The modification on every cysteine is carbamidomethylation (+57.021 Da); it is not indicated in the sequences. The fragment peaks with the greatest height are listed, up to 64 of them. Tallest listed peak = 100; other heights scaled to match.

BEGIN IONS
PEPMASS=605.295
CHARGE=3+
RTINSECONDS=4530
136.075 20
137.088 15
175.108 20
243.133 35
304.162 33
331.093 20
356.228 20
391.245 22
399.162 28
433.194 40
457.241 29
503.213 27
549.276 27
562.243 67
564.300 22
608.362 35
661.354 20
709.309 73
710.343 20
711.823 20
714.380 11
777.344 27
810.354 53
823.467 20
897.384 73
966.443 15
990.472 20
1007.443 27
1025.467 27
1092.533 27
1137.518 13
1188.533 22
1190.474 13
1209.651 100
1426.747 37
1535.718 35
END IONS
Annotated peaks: 304.16 [y2 +ER], 433.19 [y3 +E], 562.24 [y4 +E], 709.31 [y5 +F], 810.35 [y6 +T], 897.38 [y7 +S], 1025.47 [y8 +Q], 243.13 [b2 +LE], 661.35 [b6], 1007.44 [y8-H2O], 136.08 [Imm-Y]
Hits:
#1 LEIAYAQQSTFEEER - confident, 99%
Mods: none
Formula: C79H120N20O29
Matched intensity: 42%
Cleavages seen: 9 of 14
Protein: protein kinase C (D915_008611, A0A4E0R550)
Taxon: Fasciola hepatica

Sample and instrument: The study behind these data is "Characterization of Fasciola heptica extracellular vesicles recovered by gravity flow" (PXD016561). The origin of the sample is Fasciola hepatica. Recorded for this sample: material: extracellular vesicles from excretory-secretory products; time: adult stage, 5 h culture; extract: gravity flow dialysis isolation. The enzyme used for digestion was trypsin.